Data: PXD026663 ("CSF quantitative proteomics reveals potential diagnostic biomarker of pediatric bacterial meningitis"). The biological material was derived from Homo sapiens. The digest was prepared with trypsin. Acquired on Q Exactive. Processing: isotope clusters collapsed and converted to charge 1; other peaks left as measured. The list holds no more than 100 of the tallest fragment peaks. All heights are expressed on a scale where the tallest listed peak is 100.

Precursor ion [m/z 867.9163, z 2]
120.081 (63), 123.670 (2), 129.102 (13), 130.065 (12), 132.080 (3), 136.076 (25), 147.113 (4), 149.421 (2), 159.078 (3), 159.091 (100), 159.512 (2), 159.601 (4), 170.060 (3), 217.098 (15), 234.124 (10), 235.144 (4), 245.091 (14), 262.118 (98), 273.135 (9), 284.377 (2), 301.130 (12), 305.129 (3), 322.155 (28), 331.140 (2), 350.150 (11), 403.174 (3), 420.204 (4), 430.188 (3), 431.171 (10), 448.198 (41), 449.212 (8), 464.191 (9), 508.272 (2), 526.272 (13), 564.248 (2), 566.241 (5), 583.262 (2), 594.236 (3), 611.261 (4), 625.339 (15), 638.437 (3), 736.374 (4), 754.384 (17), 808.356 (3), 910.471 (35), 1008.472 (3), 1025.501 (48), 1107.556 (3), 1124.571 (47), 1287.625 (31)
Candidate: FNWYVDGVEVH[+57.0215]NAK (prob. 70%); else something unlisted (prob. 30%)
Peak identities:
  147.113 y1
  526.272 y4
  625.339 y5
  754.384 y6
  910.471 y8
  1025.501 y9
  1124.571 y10
  1287.625 y11
  262.118 b2
  448.198 b3
  611.261 b4
  129.102 y1-H2O
  736.374 y6-H2O
  1008.472 y9-NH3
  245.091 b2-NH3
  430.188 b3-H2O
  431.171 b3-NH3
  594.236 b4-NH3
  234.124 a2
  420.204 a3
  583.262 a4
  273.135 int(NW-CO)
  301.130 int(NW)
  322.155 int(WY-CO)
  350.150 int(WY)
  464.191 int(NWY)
  564.248 int(WYVD)
  120.081 imm. F
  136.076 imm. Y
  159.091 imm. W